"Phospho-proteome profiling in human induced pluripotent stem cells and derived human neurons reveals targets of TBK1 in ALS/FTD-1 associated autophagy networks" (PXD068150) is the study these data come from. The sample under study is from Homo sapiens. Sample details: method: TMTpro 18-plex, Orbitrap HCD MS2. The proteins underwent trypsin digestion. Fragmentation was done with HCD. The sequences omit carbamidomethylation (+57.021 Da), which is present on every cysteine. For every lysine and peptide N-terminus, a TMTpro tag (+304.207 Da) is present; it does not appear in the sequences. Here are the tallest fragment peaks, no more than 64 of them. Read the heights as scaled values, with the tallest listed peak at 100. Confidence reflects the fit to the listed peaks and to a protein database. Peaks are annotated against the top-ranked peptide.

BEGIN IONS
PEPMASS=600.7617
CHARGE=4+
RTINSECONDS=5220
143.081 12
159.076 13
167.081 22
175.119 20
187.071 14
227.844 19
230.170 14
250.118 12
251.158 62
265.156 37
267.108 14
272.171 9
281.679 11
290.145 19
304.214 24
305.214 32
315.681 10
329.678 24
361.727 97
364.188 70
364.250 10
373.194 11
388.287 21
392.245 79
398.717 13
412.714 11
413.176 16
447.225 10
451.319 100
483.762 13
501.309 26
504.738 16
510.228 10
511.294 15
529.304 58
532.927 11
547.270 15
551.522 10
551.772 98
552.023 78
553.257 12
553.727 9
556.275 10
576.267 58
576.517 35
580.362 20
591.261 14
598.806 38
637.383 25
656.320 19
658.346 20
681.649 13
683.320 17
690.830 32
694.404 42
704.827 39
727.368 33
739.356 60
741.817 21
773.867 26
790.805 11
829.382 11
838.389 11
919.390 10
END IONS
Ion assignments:
- 265.156: b2++
- 267.108: internal HE
- 304.214: y2++
- 305.214: intact tag
- 329.678: b3++
- 361.727: y3++
- 364.188: b4-H3PO4++
- 364.250: a1
- 392.245: b1
- 412.714: b5-H3PO4++
- 413.176: b4++
- 451.319: y1
- 483.762: y5++
- 501.309: a2
- 511.294: b2-H2O
- 529.304: b2
- 553.727: b7-H3PO4++
- 576.267: precursor-H3PO4++++
- 576.517: precursor-H3PO4++++ isotope
- 598.806: y7++
- 656.320: y8++
- 658.346: b3
- 690.830: y9-H3PO4++
- 727.368: b4-H3PO4
- 739.356: y10-H3PO4++
- 790.805: b11-H3PO4++
Leading candidate: SHES[Phospho]PS[Phospho]DTEEDDRK (almost certain)
Calculated mass: 2399.0176 Da
Precursor error: +0.0 ppm
Explained intensity: 54%
Bond coverage: 10 of 13
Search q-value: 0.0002
Protein match: Forkhead box protein N3 (FOXN3, O00409)
Protein's organism: Homo sapiens
Measured neutral mass: 2399.018 Da